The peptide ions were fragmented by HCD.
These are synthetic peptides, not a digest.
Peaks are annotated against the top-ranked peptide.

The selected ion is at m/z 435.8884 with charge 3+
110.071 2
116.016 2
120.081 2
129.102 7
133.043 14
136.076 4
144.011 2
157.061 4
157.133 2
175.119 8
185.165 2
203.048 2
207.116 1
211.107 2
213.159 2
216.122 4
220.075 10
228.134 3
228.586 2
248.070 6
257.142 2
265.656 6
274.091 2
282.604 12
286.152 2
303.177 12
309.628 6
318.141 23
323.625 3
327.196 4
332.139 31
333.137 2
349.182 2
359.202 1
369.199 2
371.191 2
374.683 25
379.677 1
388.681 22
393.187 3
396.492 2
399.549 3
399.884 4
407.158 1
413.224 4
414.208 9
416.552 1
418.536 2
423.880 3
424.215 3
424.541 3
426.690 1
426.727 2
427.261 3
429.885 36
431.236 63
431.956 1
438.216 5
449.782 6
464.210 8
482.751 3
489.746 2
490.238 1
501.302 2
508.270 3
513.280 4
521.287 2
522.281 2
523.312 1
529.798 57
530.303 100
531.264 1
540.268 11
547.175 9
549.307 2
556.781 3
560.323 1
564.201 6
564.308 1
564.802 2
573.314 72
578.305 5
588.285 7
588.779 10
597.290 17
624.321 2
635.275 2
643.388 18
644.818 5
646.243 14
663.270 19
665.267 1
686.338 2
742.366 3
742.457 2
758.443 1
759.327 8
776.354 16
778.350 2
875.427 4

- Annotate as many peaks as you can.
  * 175.119 = y1
* 303.177 = y2
* 431.236 = y3
* 216.122 = y3++
* 530.303 = y4
* 265.656 = y4++
* 643.388 = y5
* 742.457 = y6
* 449.782 = y7++
* 529.798 = y8++
* 573.314 = y9++
* 248.070 = b2
* 564.201 = b4
* 282.604 = b4++
* 663.270 = b5
* 332.139 = b5++
* 776.354 = b6
* 388.681 = b6++
* 875.427 = b7
* 438.216 = b7++
* 286.152 = y2-NH3
* 413.224 = y3-H2O
* 414.208 = y3-NH3
* 513.280 = y4-NH3
* 257.142 = y4-NH3++
* 521.287 = y8-NH3++
* 564.308 = y9-H2O++
* 564.802 = y9-NH3++
* 547.175 = b4-NH3
* 274.091 = b4-NH3++
* 646.243 = b5-NH3
* 323.625 = b5-NH3++
* 759.327 = b6-NH3
* 379.677 = b6-H2O++
* 133.043 = a1
* 220.075 = a2
* 635.275 = a5
* 429.885 = precursor-H2O+++
* 185.165 = int VL-CO
* 213.159 = int VL
* 228.134 = int VQ

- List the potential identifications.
  C[+57.0215]SC[+57.0215]RVLVQQR, 99%

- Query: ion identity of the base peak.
  The ion observed at m/z 530.303 is y4. It represents the last 4 residues (VQQR), charge 1+.

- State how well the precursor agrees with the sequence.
  Since the calculated m/z is 435.8887, the error works out to -0.6 ppm.

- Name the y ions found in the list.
  y1, y2, y3, y4, y5, y6, y7, y8 and y9.